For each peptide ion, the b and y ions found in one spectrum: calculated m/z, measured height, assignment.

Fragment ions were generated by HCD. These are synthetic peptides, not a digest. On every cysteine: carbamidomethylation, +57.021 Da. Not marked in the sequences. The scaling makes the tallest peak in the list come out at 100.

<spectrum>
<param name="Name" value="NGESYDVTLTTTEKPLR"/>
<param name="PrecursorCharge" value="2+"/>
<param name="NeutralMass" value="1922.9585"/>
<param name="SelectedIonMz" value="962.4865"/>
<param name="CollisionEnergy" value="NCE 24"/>
<mz_array>172.072 175.119 301.114 385.256 388.146 513.351 629.872 642.393 666.237 687.385 743.441 765.305 768.917 812.433 844.489 866.353 876.954 905.465 945.536 979.437 1058.620 1080.484 1159.668 1258.737 1373.763 1536.827 1539.717 1623.859</mz_array>
<intensity_array>12 13 29 67 17 36 7 13 28 7 19 26 15 43 34 8 12 18 94 17 46 9 100 42 43 16 6 21</intensity_array>
<label>"b(2)" "y(1)" "b(3)" "y(3)" "b(4)" "y(4)" "y(11)(2+)" "y(5)" "b(6)" "y(12)(2+)" "y(6)" "b(7)" "y(13)(2+)" "y(14)(2+)" "y(7)" "b(8)" "y(15)(2+)" "y(16)(2+)" "y(8)" "b(9)" "y(9)" "b(10)" "y(10)" "y(11)" "y(12)" "y(13)" "b(14)" "y(14)"</label>
</spectrum>

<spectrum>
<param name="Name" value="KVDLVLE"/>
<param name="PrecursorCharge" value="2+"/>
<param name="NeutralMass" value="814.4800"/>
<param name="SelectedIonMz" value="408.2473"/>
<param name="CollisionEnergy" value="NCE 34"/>
<mz_array>148.060 228.171 261.145 343.198 456.282 555.350 668.434</mz_array>
<intensity_array>100 3 38 13 21 34 4</intensity_array>
<label>"y(1)" "b(2)" "y(2)" "b(3)" "b(4)" "b(5)" "b(6)"</label>
</spectrum>

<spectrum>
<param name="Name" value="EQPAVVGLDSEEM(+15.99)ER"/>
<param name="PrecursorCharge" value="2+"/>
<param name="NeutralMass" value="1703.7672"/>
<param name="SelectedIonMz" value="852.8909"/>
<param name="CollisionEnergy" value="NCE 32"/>
<mz_array>175.119 258.108 304.162 355.161 426.198 451.197 525.267 580.240 590.761 624.335 709.282 796.314 911.341 1024.425 1081.447 1180.515 1279.583 1350.621 1447.673</mz_array>
<intensity_array>27 45 2 4 12 7 12 7 4 4 5 30 30 16 100 77 20 7 32</intensity_array>
<label>"y(1)" "b(2)" "y(2)" "b(3)" "b(4)" "y(3)" "b(5)" "y(4)" "y(10)(2+)" "b(6)" "y(5)" "y(6)" "y(7)" "y(8)" "y(9)" "y(10)" "y(11)" "y(12)" "y(13)"</label>
</spectrum>